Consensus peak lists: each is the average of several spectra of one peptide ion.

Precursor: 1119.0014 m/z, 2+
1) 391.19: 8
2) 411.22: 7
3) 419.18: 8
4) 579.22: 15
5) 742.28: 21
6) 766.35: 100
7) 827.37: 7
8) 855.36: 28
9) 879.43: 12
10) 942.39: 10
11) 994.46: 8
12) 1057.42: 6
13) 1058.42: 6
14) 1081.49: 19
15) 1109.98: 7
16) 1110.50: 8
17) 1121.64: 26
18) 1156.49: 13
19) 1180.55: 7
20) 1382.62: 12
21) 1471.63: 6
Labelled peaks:
411.22: y3 +TYK
766.35: y6 +PEE
879.43: y7 +I
994.46: y8 +D
1081.49: y9 +S
1180.55: y10 +V
1382.62: y12 +SD
419.18: b4
579.22: b5 +C(+57.02)
742.28: b6 +Y
855.36: b7 +I
942.39: b8 +S
1057.42: b9 +D
1156.49: b10 +V
1471.63: b13 +SDI
391.19: a4
827.37: a7
1109.98: parent-H2O^2+
1058.42: b9 iso1
1110.50: parent-H2O^2+ iso1
Potential peptides:
- FGDVC(+57.02)YISDVSDIPEETYK: firm
Modifications: carbamidomethylation on C5
Molecular formula: C99H145N21O36S
Calculated mass: 2235.9882 Da
Matched intensity: 92%
Backbone bonds with an ion: 11 of 18
Order not shown by the fragments: F1-V4, P14-E16, T17-K19

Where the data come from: The sample analysed here came from Zea mays. The spectra were recorded with CID fragmentation.